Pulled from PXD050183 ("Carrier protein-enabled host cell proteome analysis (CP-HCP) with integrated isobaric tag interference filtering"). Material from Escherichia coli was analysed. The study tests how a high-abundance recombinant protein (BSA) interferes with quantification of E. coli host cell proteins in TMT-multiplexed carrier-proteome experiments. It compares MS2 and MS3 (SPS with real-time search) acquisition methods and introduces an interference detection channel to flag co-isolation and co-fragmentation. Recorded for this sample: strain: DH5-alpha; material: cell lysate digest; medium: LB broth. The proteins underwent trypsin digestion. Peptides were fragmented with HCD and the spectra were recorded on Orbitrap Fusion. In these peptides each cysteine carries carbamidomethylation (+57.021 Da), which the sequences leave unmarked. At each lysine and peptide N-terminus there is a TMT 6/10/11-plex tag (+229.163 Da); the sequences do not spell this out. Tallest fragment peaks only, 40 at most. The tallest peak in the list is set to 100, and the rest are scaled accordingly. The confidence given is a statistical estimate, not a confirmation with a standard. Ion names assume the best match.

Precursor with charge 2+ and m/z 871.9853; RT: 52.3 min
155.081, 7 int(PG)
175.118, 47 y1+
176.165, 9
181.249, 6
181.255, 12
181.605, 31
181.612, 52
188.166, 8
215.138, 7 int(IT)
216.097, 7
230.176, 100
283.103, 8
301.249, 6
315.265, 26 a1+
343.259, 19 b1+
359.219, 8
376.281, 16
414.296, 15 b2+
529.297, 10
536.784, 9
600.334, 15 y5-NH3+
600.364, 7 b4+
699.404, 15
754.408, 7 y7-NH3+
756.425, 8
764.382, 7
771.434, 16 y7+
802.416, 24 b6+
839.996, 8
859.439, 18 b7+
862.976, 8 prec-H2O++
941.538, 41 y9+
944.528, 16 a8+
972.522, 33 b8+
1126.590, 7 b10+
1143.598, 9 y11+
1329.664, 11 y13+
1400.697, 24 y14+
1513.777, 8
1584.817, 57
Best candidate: IAGESDGLPGITIDR
Match probability: 99%
Competing matches: none found
Modified residues: only the fixed ones
Molecular formula: C72[13C]4H128N19[15N]O26
Calculated mass: 1741.9413 Da
Precursor mass error: +8.4 ppm
Matched intensity: 48%
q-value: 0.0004
Protein's organism: Escherichia coli
Specificity: one end was not made by the enzyme
Order taken from the database: G3-E4, S5-D6, P9-G10, I11-D14